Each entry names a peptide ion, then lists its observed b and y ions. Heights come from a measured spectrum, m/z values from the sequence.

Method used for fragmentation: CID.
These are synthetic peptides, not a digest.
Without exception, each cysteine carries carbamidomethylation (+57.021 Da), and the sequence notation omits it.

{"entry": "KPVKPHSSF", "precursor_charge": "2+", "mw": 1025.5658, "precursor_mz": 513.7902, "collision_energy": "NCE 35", "msms": [[166.0863, 169, "y1"], [226.1550, 102, "b2"], [227.1628, 34, "b4++"], [239.1082, 51, "y4++"], [253.1183, 102, "y2"], [275.6892, 34, "b5++"], [325.2234, 119, "b3"], [340.1503, 34, "y3"], [344.2187, 102, "b6++"], [351.6821, 152, "y6++"], [387.7347, 152, "b7++"], [401.2163, 51, "y7++"], [431.2507, 728, "b8++"], [449.7427, 999, "y8++"], [453.3184, 237, "b4"], [477.2092, 119, "y4"], [574.2620, 356, "y5"], [687.4301, 203, "b6"], [702.3569, 237, "y6"], [774.4621, 68, "b7"], [801.4254, 169, "y7"], [861.4941, 135, "b8"], [898.4781, 728, "y8"]]}

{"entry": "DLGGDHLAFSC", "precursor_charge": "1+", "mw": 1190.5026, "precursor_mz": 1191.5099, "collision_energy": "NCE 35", "msms": [[595.2471, 220, "b6"], [597.2701, 20, "y5"], [708.3311, 599, "b7"], [734.3290, 190, "y6"], [779.3682, 789, "b8"], [849.3560, 20, "y7"], [906.3774, 50, "y8"], [926.4366, 999, "b9"], [963.3989, 170, "y9"], [1013.4687, 430, "b10"], [1076.4829, 350, "y10"]]}

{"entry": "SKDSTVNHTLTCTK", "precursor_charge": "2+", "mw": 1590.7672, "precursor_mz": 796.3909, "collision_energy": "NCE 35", "msms": [[331.1612, 71, "b3"], [408.1911, 190, "y3"], [418.1932, 95, "b4"], [485.7331, 24, "b9++"], [487.7398, 48, "y8++"], [509.2388, 262, "y4"], [519.2409, 48, "b5"], [542.2751, 48, "b10++"], [592.7990, 48, "b11++"], [618.3093, 119, "b6"], [622.3229, 309, "y5"], [631.3139, 619, "y11++"], [672.8143, 95, "b12++"], [688.8274, 999, "y12++"], [723.3705, 714, "y6"], [732.3522, 833, "b7"], [752.8749, 238, "y13++"], [860.4294, 547, "y7"], [869.4112, 285, "b8"], [970.4589, 357, "b9"], [974.4724, 547, "y8"], [1073.5408, 166, "y9"], [1083.5430, 404, "b10"], [1174.5885, 143, "y10"], [1184.5906, 143, "b11"], [1261.6205, 262, "y11"], [1344.6212, 214, "b12"], [1376.6475, 214, "y12"], [1445.6689, 48, "b13"]]}

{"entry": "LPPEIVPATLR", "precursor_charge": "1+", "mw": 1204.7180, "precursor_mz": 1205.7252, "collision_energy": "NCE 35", "msms": [[389.2507, 20, "y3"], [437.2395, 150, "b4"], [550.3235, 60, "b5"], [557.3406, 200, "y5"], [649.3920, 280, "b6"], [656.4090, 70, "y6"], [769.4930, 709, "y7"], [817.4818, 40, "b8"], [898.5356, 200, "y8"], [918.5295, 70, "b9"], [995.5884, 999, "y9"], [1031.6135, 130, "b10"], [1092.6411, 140, "y10"]]}

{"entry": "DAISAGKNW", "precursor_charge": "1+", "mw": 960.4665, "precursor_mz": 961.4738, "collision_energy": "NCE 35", "msms": [[300.1554, 40, "b3"], [319.1401, 60, "y2"], [387.1874, 40, "b4"], [447.2350, 130, "y3"], [458.2245, 220, "b5"], [504.2565, 320, "y4"], [515.2460, 220, "b6"], [575.2936, 250, "y5"], [643.3409, 250, "b7"], [662.3256, 629, "y6"], [757.3839, 999, "b8"], [775.4097, 270, "y7"], [846.4468, 490, "y8"]]}

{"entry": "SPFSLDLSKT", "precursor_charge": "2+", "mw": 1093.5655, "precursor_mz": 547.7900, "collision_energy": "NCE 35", "msms": [[185.0921, 116, "b2"], [248.1605, 128, "y2"], [282.1554, 35, "y5++"], [332.1605, 256, "b3"], [335.1925, 163, "y3"], [338.6974, 23, "y6++"], [382.2134, 35, "y7++"], [419.1925, 197, "b4"], [448.2766, 372, "y4"], [455.7477, 488, "y8++"], [488.2609, 709, "b9++"], [504.2740, 999, "y9++"], [532.2766, 488, "b5"], [563.3035, 383, "y5"], [647.3035, 337, "b6"], [676.3876, 407, "y6"], [760.3876, 360, "b7"], [763.4196, 813, "y7"], [847.4196, 604, "b8"], [910.4880, 581, "y8"], [975.5146, 488, "b9"], [1007.5408, 12, "y9"]]}

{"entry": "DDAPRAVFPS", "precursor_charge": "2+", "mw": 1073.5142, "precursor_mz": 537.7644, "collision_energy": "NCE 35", "msms": [[203.1026, 390, "y2"], [231.0612, 30, "b2"], [302.0983, 70, "b3"], [313.6483, 20, "b6++"], [350.1711, 300, "y3"], [387.2189, 20, "y7++"], [422.7374, 120, "y8++"], [436.7167, 50, "b8++"], [449.2395, 20, "y4"], [480.2509, 70, "y9++"], [485.2431, 270, "b9++"], [520.2766, 440, "y5"], [555.2521, 20, "b5"], [626.2892, 20, "b6"], [676.3777, 20, "y6"], [725.3577, 390, "b7"], [773.4304, 160, "y7"], [844.4676, 20, "y8"], [872.4261, 999, "b8"], [959.4945, 10, "y9"]]}

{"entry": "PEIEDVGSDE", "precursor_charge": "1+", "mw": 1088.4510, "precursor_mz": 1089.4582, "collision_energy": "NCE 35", "msms": [[340.1867, 70, "b3"], [407.1409, 30, "y4"], [469.2293, 300, "b4"], [506.2093, 50, "y5"], [584.2562, 450, "b5"], [621.2362, 80, "y6"], [683.3246, 460, "b6"], [740.3461, 160, "b7"], [750.2788, 90, "y7"], [827.3781, 729, "b8"], [863.3629, 90, "y8"], [942.4051, 999, "b9"]]}